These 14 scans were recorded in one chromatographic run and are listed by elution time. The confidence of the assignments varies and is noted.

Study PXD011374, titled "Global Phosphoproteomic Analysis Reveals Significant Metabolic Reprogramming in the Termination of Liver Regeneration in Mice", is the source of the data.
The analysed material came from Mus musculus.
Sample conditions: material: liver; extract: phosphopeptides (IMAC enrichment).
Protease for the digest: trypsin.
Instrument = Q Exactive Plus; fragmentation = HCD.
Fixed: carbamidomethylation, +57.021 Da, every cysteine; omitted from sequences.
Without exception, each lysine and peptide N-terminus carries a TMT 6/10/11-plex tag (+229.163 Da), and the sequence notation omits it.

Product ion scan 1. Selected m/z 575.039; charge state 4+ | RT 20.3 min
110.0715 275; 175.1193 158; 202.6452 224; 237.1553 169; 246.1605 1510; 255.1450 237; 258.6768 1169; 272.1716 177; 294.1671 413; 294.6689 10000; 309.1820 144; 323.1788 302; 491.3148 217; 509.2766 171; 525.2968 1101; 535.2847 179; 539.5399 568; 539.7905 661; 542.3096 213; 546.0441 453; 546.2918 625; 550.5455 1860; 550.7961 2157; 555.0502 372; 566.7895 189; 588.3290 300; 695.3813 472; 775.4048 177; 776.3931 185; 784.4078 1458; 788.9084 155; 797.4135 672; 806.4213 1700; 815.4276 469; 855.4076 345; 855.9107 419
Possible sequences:
  RSN(deam)GPT(ph)HTSPTRPTPQPR | 0.80
Labelled peaks:
  110.07 H immonium
  175.12 y1
  237.16 b2(2+)
  255.15 y2-NH3
  272.17 y2
  294.67 b3(2+)
  323.18 b4(2+)
  525.30 y9(2+)
  550.55 precursor-H3PO4(4+)
  550.80 precursor-H3PO4(4+) isotope
  588.33 b3
  695.38 y6
  806.42 y15-H3PO4(2+)
  855.41 y15(2+)
  855.91 y15(2+) isotope

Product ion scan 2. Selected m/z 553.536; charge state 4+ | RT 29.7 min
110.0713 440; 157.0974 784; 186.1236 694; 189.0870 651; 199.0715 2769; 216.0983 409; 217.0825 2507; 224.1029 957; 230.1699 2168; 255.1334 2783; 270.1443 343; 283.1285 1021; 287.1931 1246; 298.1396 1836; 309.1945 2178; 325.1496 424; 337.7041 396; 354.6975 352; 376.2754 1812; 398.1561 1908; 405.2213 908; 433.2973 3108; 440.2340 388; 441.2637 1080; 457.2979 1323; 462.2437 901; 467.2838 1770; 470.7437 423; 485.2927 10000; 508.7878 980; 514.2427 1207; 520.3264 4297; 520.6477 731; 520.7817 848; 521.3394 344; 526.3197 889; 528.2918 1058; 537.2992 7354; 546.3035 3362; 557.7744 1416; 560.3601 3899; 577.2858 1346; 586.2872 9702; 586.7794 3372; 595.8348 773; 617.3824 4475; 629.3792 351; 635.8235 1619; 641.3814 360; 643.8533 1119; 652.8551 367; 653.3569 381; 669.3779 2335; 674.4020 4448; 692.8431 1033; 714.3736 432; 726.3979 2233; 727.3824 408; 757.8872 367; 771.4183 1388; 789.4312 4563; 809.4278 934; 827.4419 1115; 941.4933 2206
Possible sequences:
  GPTPSGTNVGSSGRS(ph)PSK | 0.90
Protein match: Protein transport protein Sec61 subunit beta (Sec61b, Q9CQS8)
Labelled peaks:
  157.10 internal VG
  216.10 internal TN
  230.17 tag ion
  287.19 b1
  376.28 y1
  457.30 a3
  467.28 b3-H2O
  470.74 y6(2+)
  485.29 b3
  508.79 y8-H3PO4(2+)
  537.30 y9-H3PO4(2+)
  557.77 y8(2+)
  560.36 y3
  577.29 y9-H2O(2+)
  586.29 y9(2+)
  629.38 y4-H3PO4
  635.82 y10(2+)
  641.38 a5
  643.85 y11-H3PO4(2+)
  669.38 b5
  692.84 y11(2+)
  726.40 b6
  809.43 b7-H2O
  827.44 b7
  941.49 b8

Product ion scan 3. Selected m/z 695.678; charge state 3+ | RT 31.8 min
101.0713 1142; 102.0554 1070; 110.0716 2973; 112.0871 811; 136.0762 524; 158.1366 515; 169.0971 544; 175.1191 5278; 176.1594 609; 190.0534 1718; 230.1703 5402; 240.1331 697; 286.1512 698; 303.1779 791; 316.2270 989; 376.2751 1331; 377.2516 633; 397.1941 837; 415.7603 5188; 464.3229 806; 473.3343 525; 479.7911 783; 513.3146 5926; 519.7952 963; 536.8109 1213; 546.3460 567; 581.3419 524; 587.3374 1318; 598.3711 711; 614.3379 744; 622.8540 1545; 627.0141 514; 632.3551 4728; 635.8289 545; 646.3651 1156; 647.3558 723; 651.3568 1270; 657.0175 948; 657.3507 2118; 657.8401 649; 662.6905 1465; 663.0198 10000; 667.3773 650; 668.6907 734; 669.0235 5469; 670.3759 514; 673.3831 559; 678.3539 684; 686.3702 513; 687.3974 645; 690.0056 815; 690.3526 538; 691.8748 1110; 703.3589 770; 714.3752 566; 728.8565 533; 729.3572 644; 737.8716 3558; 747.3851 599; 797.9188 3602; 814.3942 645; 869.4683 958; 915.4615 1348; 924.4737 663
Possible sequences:
  QKDQNTACS(ph)PLQR picked at isotope +1 | 0.98
Protein match: Dihydropyrimidine dehydrogenase [NADP(+)] (Dpyd, Q8CHR6)
Labelled peaks:
  101.07 Q immonium
  112.09 R-NH3 immonium
  175.12 y1
  230.17 tag ion
  286.15 y2-NH3
  303.18 y2
  415.76 b3(2+)
  479.79 b4(2+)
  513.31 y4
  536.81 b5(2+)
  587.34 b6(2+)
  614.34 b7-NH3(2+)
  622.85 b7(2+)
  662.69 precursor-H3PO4(3+)
  663.02 precursor-H3PO4(3+) isotope

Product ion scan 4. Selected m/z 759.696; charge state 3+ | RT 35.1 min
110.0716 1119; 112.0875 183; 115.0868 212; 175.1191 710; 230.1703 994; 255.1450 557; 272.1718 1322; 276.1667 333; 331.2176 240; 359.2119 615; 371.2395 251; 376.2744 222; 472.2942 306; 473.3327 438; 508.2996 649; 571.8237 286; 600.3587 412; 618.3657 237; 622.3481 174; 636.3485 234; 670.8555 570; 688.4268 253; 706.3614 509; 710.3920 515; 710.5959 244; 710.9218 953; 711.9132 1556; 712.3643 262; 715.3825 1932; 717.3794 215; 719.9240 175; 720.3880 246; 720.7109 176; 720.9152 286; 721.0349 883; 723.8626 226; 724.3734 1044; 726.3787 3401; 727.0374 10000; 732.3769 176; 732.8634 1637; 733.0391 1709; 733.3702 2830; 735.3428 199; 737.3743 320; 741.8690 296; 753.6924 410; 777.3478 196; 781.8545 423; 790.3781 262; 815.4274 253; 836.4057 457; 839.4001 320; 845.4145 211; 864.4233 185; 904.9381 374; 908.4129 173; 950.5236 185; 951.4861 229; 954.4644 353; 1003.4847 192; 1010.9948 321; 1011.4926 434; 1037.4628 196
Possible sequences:
  EIQN(deam)GT(ph)LRESDSEHVPR | 0.90
Protein match: Kinectin (Ktn1, Q61595)
Labelled peaks:
  110.07 H immonium
  112.09 R-NH3 immonium
  175.12 y1
  230.17 tag ion
  255.15 y2-NH3
  272.17 y2
  331.22 a1
  359.21 b1
  371.24 y3
  472.29 b2
  508.30 y4
  600.36 b3
  670.86 b10-H3PO4(2+)
  706.36 y6-H2O
  715.38 b4
  724.37 y6
  727.04 precursor-H3PO4(3+)
  732.86 y13-H3PO4(2+)
  733.37 y13-H3PO4(2+) isotope
  753.69 precursor-H2O(3+)
  777.35 b11(2+)
  781.85 y13(2+)
  790.38 y14-H3PO4(2+)
  836.41 b13-H3PO4(2+)
  839.40 y7
  904.94 b14-H3PO4(2+)
  908.41 y8-H2O
  954.46 b15-H3PO4(2+)
  1037.46 y9-H2O

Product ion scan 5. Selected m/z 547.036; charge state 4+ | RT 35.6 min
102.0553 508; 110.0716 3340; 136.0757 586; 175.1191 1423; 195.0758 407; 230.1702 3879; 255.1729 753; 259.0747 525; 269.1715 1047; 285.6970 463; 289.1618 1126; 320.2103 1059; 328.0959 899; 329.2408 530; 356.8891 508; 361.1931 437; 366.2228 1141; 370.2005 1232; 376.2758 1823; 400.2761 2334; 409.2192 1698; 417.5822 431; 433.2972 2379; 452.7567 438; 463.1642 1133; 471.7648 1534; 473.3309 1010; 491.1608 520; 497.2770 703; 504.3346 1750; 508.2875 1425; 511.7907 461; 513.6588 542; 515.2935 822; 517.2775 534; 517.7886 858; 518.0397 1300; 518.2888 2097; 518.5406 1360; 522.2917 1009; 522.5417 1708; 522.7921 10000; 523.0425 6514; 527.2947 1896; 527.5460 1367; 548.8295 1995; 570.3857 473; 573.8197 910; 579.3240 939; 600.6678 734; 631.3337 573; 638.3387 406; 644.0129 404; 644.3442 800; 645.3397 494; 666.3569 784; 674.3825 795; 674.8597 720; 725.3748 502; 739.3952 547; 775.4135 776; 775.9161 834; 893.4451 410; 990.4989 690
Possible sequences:
  VAHSDKPGS(ph)TSAVSFR picked at isotope +1 | 0.55
  VAHSDKPGST(ph)SAVSFR picked at isotope +1 | 0.40
  VAHSDKPGSTS(ph)AVSFR picked at isotope +1 | 0.05
Protein match: Vesicle-associated membrane protein-associated protein A (Vapa, Q9WV55)
Labelled peaks, taking the likeliest candidate:
  110.07 H immonium
  175.12 y1
  230.17 tag ion
  269.17 b3(2+)
  329.24 b1
  361.19 b5-H2O(2+)
  366.22 b6(3+)
  370.20 b5(2+)
  400.28 b2
  409.22 y3
  417.58 b8(3+)
  508.29 y4
  522.29 precursor-H3PO4(4+)
  522.54 precursor-H3PO4(4+) isotope
  548.83 b6(2+)
  579.32 y5
  666.36 y6
  674.38 y11-H3PO4(2+)
  739.40 b5
  775.41 y13-H3PO4(2+)
  775.92 y13-H3PO4(2+) isotope
  893.45 y9-H3PO4
  990.50 y10-H3PO4

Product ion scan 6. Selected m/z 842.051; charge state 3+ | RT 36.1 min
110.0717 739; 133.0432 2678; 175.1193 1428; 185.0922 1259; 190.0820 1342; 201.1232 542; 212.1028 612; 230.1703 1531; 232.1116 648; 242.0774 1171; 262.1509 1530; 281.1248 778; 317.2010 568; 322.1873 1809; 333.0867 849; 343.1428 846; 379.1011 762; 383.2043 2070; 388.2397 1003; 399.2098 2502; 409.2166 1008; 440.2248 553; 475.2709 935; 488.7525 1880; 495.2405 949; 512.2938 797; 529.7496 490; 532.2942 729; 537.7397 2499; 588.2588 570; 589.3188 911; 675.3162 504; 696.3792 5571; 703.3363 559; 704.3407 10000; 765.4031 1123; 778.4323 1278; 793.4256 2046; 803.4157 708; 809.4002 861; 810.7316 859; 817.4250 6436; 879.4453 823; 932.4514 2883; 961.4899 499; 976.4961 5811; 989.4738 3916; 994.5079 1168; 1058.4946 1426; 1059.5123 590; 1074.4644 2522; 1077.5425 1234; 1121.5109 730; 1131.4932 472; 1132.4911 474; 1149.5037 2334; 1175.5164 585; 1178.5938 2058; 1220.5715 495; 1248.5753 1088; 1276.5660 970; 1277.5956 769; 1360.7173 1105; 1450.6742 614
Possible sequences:
  SASGGDLN(deam)GCVTTPNS(ph)PSLHSR | 0.90
Protein match: Protein cordon-bleu (Cobl, Q5NBX1)
Labelled peaks:
  110.07 H immonium
  133.04 C(cam) immonium
  175.12 y1
  185.09 internal PS
  201.12 internal VT
  212.10 internal PN
  230.17 tag ion
  262.15 y2
  317.20 b1
  333.09 internal N(deam)GC
  379.10 internal PNS(ph)
  383.20 y7-H3PO4(2+)
  388.24 b2
  399.21 y3
  440.22 y8-H3PO4(2+)
  475.27 b3
  488.75 y9-H3PO4(2+)
  512.29 y4
  532.29 b4
  537.74 y9(2+)
  588.26 y10(2+)
  589.32 b5
  696.38 y6
  704.34 b6
  765.40 y7-H3PO4
  817.43 b7
  879.45 y8-H3PO4
  932.45 b8
  976.50 y9-H3PO4
  989.47 b9
  1074.46 y9
  1077.54 y10-H3PO4
  1121.51 a10
  1131.49 b10-H2O
  1132.49 b10-H2O isotope
  1149.50 b10
  1175.52 y10
  1178.59 y11-H3PO4
  1220.57 a11
  1248.58 b11
  1276.57 y11
  1450.67 b13

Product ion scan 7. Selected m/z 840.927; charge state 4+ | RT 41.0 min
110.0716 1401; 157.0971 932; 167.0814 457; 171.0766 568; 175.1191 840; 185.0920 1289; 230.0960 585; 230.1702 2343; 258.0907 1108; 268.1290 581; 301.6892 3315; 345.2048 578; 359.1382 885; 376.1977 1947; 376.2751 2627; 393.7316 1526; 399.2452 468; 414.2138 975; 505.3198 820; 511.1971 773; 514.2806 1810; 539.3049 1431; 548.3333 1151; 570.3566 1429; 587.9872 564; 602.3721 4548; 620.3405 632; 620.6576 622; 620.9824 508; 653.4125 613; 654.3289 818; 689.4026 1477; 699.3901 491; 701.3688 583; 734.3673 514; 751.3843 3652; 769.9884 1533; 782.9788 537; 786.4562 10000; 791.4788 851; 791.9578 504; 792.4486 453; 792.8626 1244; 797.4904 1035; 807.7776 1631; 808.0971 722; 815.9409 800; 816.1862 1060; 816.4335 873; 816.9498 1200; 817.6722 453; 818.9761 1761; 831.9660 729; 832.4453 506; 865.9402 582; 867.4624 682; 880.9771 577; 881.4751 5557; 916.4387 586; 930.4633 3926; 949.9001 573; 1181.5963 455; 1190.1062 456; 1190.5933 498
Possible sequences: unassigned

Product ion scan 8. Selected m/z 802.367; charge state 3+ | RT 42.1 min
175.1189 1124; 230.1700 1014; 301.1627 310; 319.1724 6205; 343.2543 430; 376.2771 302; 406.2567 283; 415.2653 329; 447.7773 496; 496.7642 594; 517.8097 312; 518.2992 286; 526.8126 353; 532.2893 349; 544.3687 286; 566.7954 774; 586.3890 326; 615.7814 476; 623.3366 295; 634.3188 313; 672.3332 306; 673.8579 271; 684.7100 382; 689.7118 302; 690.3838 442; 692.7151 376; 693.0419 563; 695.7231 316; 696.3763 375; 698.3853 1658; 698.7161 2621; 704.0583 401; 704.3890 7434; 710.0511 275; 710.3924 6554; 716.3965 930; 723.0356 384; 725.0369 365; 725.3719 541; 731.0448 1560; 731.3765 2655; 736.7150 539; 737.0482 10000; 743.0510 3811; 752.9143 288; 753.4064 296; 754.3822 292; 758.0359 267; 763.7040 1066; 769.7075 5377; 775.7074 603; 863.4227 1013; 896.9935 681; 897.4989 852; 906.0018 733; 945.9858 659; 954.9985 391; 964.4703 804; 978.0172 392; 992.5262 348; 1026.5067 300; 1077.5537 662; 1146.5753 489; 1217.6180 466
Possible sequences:
  LSRS(ph)RT(ph)AS(ph)LTSAASIDGSR | 0.85
  LS(ph)RSRT(ph)AS(ph)LTSAASIDGSR | 0.10
Protein match: Protein NDRG2 (Ndrg2, Q9QYG0)
Labelled peaks, taking the likeliest candidate:
  175.12 y1
  230.17 tag ion
  301.16 y3-H2O
  319.17 y3
  343.25 b1
  406.26 b5-H3PO4(2+)
  496.76 b6-H3PO4(2+)
  532.29 b7-H3PO4(2+)
  586.39 b3
  615.78 b8-H3PO4(2+)
  634.32 y6
  769.71 precursor-H3PO4(3+)
  863.42 y9
  964.47 y10
  992.53 b6-H3PO4
  1077.55 y11
  1146.58 y12-H3PO4
  1217.62 y13-H3PO4

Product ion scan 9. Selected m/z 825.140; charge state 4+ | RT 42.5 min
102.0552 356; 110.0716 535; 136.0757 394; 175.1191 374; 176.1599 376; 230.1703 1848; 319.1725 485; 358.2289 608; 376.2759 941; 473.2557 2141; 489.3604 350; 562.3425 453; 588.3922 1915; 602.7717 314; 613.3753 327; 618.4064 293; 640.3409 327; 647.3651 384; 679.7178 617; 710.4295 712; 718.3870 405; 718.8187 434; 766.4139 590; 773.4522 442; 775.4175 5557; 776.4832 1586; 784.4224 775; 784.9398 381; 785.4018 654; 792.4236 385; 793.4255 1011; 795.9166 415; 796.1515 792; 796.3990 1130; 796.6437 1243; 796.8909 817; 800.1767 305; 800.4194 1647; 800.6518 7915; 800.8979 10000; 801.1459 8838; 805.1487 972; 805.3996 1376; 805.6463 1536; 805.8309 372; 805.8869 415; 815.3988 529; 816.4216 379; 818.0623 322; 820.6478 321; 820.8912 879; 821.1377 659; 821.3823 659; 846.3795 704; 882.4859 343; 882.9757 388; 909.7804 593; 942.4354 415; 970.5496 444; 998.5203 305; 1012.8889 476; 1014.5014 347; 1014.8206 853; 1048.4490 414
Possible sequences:
  QN(deam)GS(ph)NDSDRYSDNDEDSKIELK | 0.75
Labelled peaks:
  102.06 E immonium
  136.08 Y immonium
  230.17 tag ion
  358.23 b1
  376.28 y1
  473.26 b2
  489.36 y2
  588.39 y6(2+)
  618.41 y3
  710.43 y8(2+)
  718.82 b11-H3PO4(2+)
  800.65 precursor-H3PO4(4+)
  800.90 precursor-H3PO4(4+) isotope
  801.15 precursor-H3PO4(4+) 2nd isotope
  820.89 precursor-NH3(4+)
  821.14 precursor-NH3(4+) isotope
  821.38 precursor-NH3(4+) 2nd isotope
  942.44 y20(3+)
  998.52 y13-H2O(2+)

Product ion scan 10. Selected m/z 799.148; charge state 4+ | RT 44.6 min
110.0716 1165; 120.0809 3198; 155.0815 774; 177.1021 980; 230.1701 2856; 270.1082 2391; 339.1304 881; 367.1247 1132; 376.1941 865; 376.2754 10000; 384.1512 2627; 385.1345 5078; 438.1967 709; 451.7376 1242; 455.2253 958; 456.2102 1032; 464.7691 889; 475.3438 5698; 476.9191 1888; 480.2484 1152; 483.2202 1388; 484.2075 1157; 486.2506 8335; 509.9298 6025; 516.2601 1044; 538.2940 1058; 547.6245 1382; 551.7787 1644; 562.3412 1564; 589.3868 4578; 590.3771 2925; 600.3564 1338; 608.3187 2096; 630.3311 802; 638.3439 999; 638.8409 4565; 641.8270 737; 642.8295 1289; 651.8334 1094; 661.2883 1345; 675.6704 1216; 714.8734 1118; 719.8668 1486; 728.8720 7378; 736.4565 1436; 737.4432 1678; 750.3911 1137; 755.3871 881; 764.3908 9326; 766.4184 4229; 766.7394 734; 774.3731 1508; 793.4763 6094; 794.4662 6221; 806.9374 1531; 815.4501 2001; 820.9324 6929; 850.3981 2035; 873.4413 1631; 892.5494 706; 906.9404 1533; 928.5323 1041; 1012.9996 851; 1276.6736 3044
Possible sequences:
  GPPGPQGLPGQPGTAGEPGRDGNPGSDGQPGR | 0.20
  SFCERFPEDGPELEEVLIQLAAADAR picked at isotope +2 | 0.20
Labelled peaks, taking the likeliest candidate:
  230.17 tag ion
  438.20 y13(3+)
  484.21 y10-NH3(2+)

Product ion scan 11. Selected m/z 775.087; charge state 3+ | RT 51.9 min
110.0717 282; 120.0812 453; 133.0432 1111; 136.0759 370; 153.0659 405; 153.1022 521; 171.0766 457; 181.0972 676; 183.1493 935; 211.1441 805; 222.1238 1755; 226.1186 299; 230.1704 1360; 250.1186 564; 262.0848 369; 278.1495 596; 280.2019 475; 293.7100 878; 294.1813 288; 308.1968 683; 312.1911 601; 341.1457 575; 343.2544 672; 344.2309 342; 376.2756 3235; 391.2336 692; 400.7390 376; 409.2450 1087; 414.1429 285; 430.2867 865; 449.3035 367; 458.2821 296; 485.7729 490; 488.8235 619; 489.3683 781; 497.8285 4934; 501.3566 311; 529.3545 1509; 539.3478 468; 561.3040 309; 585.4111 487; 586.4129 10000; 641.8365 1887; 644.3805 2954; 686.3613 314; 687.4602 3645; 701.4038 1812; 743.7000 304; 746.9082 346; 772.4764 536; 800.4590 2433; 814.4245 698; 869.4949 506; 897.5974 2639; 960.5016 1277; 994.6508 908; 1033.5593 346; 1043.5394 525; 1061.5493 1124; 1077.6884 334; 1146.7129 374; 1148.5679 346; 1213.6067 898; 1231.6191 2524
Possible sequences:
  LSVN(deam)GVCT(ph)STPPLTPIK | 0.90
Protein match: ERBB receptor feedback inhibitor 1 (Errfi1, Q99JZ7)
Labelled peaks:
  133.04 C(cam) immonium
  183.15 internal PL-CO
  211.14 internal PL
  230.17 tag ion
  293.71 y3(2+)
  294.18 internal PLT-H2O
  308.20 internal PPL
  312.19 internal PLT
  343.25 b1
  344.23 y4(2+)
  376.28 y1
  409.25 internal TPPL
  430.29 b2
  449.30 y6(2+)
  488.82 y7-H2O(2+)
  497.83 y7(2+)
  501.36 a3
  529.35 b3
  539.35 y8-H2O(2+)
  586.41 y3
  644.38 b4
  687.46 y4
  701.40 b5
  897.60 y6
  960.50 b7
  994.65 y7
  1043.54 b8-H3PO4
  1077.69 y8-H2O
  1231.62 b10-H3PO4

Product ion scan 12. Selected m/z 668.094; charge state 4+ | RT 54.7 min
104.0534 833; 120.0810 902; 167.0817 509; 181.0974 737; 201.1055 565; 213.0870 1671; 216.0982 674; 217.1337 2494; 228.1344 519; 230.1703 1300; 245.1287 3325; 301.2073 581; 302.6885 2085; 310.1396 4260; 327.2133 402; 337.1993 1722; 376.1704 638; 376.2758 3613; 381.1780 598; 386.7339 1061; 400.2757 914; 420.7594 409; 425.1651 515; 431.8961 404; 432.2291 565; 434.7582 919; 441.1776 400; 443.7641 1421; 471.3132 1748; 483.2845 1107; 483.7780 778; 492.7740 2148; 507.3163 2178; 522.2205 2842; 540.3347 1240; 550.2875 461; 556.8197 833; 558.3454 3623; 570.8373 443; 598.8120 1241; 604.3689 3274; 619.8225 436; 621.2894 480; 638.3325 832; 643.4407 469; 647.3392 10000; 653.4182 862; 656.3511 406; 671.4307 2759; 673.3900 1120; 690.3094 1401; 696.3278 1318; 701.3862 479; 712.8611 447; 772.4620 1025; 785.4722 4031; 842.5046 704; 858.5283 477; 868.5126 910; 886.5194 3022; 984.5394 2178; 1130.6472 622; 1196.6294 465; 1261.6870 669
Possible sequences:
  AVASLNTPFM(ox)PPDPDVS(ph)PMK picked at isotope +1 | 0.90
  AVASLNTP(ox)FMPPDPDVS(ph)PMK picked at isotope +1 | 0.05
Protein match: Bifunctional epoxide hydrolase 2 (Ephx2, P34914)
Labelled peaks, taking the likeliest candidate:
  104.05 M immonium
  120.08 F immonium
  213.09 internal PD
  216.10 internal NT
  217.13 internal PF-CO
  228.13 internal LN
  230.17 tag ion
  245.13 internal PF
  301.21 b1
  302.69 y3(2+)
  310.14 internal PPD
  337.20 y4-H3PO4(2+)
  376.28 y1
  386.73 y5-H3PO4(2+)
  400.28 b2
  425.17 internal PDPD
  471.31 b3
  492.77 y7-H3PO4(2+)
  507.32 y2
  522.22 internal PPDPD
  540.33 b4-H2O
  550.29 y8-H3PO4(2+)
  558.35 b4
  598.81 y9-H3PO4(2+)
  604.37 y3
  621.29 internal PPDPDV
  647.34 y10-H3PO4(2+)
  653.42 b5-H2O
  671.43 b5
  673.39 y4-H3PO4
  696.33 y10(2+)
  772.46 y5-H3PO4
  785.47 b6
  858.53 a7
  868.51 b7-H2O
  886.52 b7
  984.54 y7-H3PO4
  1130.65 b9
  1196.63 y9-H3PO4

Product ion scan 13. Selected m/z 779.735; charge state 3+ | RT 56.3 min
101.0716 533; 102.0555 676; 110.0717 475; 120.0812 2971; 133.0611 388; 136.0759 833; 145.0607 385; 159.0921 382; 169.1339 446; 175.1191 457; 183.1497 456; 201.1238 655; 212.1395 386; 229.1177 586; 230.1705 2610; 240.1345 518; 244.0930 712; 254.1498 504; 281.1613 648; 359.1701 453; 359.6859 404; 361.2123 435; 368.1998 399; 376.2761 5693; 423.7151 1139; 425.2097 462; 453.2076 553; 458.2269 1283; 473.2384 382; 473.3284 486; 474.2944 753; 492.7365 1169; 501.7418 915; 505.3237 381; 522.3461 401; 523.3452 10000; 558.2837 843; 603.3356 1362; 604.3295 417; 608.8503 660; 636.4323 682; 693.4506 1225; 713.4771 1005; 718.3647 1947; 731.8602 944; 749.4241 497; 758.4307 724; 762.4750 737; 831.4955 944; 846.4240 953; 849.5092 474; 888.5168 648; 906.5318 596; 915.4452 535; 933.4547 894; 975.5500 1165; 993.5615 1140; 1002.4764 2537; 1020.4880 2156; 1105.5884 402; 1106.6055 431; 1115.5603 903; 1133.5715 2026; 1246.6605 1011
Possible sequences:
  MLEN(deam)QSSLLSGSS(ph)GIFK | 0.90
Protein match: Monocarboxylate transporter 10 (Slc16a10, Q3U9N9)
Labelled peaks:
  101.07 Q immonium
  102.06 E immonium
  120.08 F immonium
  145.06 internal SG
  201.12 internal SL
  230.17 tag ion
  244.09 internal N(deam)Q
  361.21 b1
  376.28 y1
  474.29 b2
  523.35 y2
  603.34 b3
  636.43 y3
  693.45 y4
  718.36 b4
  762.48 y5-H3PO4
  846.42 b5
  849.51 y6-H3PO4
  906.53 y7-H3PO4
  915.45 b6-H2O
  933.45 b6
  993.56 y8-H3PO4
  1002.48 b7-H2O
  1020.49 b7
  1115.56 b8-H2O
  1133.57 b8
  1246.66 b9

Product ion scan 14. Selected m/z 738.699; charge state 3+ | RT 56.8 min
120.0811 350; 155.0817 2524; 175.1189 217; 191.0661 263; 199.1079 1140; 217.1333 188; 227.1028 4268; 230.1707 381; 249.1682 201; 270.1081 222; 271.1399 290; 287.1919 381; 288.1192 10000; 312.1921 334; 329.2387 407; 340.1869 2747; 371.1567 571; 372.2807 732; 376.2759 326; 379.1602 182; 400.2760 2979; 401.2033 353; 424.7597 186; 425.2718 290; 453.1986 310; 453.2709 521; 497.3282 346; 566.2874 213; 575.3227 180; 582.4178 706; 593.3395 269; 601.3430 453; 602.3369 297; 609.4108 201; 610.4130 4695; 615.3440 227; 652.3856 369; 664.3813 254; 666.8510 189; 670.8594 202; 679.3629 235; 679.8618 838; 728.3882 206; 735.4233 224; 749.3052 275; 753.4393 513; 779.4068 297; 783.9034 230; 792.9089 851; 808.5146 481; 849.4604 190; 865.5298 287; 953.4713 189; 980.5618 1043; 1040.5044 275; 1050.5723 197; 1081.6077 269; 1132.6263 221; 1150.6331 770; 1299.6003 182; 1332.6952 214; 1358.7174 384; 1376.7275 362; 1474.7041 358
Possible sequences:
  GIPLPTGDTS(ph)PEPELLPGD | 0.98
Protein match: Eukaryotic translation initiation factor 3 subunit G (Eif3g, Q9Z1D1)
Labelled peaks:
  155.08 internal PG
  191.07 y2
  199.11 internal PT
  227.10 internal PE
  230.17 tag ion
  270.11 y3-H2O
  287.19 b1
  288.12 y3
  312.19 internal LPT
  340.19 internal PEL
  371.16 internal PTGD
  372.28 a2
  400.28 b2
  401.20 y4
  453.20 internal PEPE
  453.27 internal PELL
  497.33 b3
  582.42 a4
  610.41 b4
  679.36 internal PEPELL
  808.51 b6
  865.53 b7
  980.56 b8
  1081.61 b9
  1150.63 b10-H3PO4
  1376.73 b12-H3PO4
  1474.70 b12